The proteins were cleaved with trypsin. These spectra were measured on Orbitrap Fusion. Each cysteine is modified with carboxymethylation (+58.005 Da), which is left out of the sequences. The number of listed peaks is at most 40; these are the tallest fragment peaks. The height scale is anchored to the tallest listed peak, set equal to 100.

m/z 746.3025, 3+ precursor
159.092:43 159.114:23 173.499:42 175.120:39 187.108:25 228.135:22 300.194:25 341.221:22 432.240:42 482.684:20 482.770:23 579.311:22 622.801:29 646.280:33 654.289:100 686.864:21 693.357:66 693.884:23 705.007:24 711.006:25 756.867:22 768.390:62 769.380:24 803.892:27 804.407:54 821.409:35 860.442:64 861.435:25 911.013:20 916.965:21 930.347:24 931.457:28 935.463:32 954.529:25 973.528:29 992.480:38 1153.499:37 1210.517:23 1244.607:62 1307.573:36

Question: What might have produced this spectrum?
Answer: AGDWQCPNPGCGNQNFAWR - secure, 99%

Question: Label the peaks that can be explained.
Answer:
- imm W, 159.09
- y1, 175.12
- y3, 432.24
- y4, 579.31
- y11^2+, 654.29
- y5, 693.36
- y6, 821.41
- b8, 930.35
- y7, 935.46
- y8, 992.48
- y9, 1153.50
- y10, 1210.52
- y11, 1307.57

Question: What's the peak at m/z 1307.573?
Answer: Peak at m/z 1307.573, assigned y11: the last 11 residues (PGCGNQNFAWR), charge 1+.

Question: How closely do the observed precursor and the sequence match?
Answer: Expected m/z 746.3023; deviation +0.3 ppm.